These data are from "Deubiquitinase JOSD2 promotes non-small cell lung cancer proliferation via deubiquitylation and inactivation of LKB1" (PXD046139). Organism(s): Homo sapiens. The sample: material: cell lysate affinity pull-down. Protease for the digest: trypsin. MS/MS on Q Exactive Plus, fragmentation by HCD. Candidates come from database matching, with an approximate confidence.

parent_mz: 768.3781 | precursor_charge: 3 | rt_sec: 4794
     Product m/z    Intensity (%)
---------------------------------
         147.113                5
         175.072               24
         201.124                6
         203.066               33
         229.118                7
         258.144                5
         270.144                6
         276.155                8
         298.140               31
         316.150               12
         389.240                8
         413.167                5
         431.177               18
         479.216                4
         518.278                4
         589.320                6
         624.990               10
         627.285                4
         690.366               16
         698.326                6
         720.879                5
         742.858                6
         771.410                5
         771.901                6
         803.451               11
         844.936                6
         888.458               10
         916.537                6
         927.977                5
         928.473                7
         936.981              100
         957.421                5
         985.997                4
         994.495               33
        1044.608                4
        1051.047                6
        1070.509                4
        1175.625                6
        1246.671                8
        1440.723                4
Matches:
1. DSLDPSFTH[+57.0215]AMQLLTAEIEK 0.90
Explained intensity: 88%; Cleavages seen: 17 of 19
Annotated peaks: 147.113: y1 | 276.155: y2 | 389.240: y3 | 518.278: y4 | 589.320: y5 | 690.366: y6 | 803.451: y7 | 916.537: y8 | 1175.625: y10 | 1246.671: y11 | 720.879: y12++ | 771.410: y13++ | 844.936: y14++ | 888.458: y15++ | 936.981: y16++ | 994.495: y17++ | 203.066: b2 | 316.150: b3 | 431.177: b4 | 258.144: y2-H2O | 927.977: y16-H2O++ | 928.473: y16-NH3++ | 298.140: b3-H2O | 413.167: b4-H2O | 1070.509: b19-NH3++ | 175.072: a2 | 201.124: internal-SL | 229.118: internal-LD | 627.285: internal-PSFTH[+57.0215] | 698.326: internal-PSFTH[+57.0215]A